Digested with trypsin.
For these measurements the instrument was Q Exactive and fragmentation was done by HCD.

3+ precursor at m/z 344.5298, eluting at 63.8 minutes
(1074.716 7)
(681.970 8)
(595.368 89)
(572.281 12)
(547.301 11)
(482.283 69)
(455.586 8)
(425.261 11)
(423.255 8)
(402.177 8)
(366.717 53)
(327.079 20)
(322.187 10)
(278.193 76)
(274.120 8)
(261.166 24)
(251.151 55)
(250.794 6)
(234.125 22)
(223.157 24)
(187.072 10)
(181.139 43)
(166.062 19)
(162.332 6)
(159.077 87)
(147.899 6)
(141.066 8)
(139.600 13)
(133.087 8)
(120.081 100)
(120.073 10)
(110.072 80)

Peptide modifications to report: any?
Yes, the peptide bears a heavy SILAC label on R9.

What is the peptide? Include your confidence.
DALHLGFPR[Label:13C(6)] (confidence 99%)

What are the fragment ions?
181.14 (y1 +R[Label:13C(6)]), 278.19 (y2 +P), 139.60 (y2 2+), 425.26 (y3 +F), 482.28 (y4 +G), 595.37 (y5 +L), 366.72 (y6 2+ +H), 423.26 (y7 2+ +L), 187.07 (b2 +DA), 261.17 (y2-NH3), 159.08 (a2), 223.16 (internal-LH-CO), 251.15 (internal-LH), 322.19 (internal-ALH), 110.07 (Imm-H), 120.08 (Imm-F)

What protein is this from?
mRNA decay activator protein ZFP36L2 (ZFP36L2, P47974), residues 240 to 248.